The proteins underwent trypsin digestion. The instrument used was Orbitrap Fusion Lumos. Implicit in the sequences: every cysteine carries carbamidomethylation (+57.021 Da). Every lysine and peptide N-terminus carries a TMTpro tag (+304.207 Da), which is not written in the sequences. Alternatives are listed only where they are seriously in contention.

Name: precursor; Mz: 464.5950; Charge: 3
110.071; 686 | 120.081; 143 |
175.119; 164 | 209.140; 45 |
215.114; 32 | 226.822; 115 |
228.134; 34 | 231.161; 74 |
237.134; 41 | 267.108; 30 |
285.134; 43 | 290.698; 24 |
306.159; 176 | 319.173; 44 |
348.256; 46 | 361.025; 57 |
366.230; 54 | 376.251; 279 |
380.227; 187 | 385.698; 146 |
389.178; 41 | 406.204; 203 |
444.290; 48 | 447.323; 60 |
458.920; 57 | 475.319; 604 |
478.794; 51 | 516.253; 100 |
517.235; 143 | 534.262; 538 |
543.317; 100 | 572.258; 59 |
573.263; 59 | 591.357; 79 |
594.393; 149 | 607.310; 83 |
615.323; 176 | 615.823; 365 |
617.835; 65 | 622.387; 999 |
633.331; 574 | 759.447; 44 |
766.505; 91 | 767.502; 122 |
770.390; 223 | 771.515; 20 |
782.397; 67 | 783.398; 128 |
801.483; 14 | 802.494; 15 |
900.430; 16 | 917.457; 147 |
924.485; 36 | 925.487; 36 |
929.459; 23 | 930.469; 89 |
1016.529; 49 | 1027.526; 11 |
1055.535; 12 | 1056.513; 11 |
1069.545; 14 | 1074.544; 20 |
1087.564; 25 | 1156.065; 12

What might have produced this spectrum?
AVFHVQSSGR
How sure: 99%

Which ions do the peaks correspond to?
* 110.071 = H immonium
* 120.081 = F immonium
* 175.119 = y1
* 209.140 = int. HV-CO
* 215.114 = y2-NH3
* 228.134 = int. VQ
* 237.134 = int. HV
* 285.134 = int. FH
* 319.173 = y3
* 348.256 = a1
* 376.251 = b1
* 380.227 = b4++
* 385.698 = y7++
* 389.178 = y4-NH3
* 406.204 = y4
* 447.323 = a2
* 458.920 = precursor-NH3+++
* 475.319 = b2
* 516.253 = y5-H2O
* 517.235 = y5-NH3
* 534.262 = y5
* 594.393 = a3
* 615.323 = y6-H2O
* 622.387 = b3
* 633.331 = y6
* 759.447 = b4
* 770.390 = y7
* 900.430 = y8-NH3
* 917.457 = y8
* 1016.529 = y9

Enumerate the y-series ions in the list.
y1, y3, y4, y5, y6, y7, y8 and y9.

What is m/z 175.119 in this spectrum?
It is y1 at m/z 175.119: the last residue (R), charge 1+.

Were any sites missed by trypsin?
No site was missed.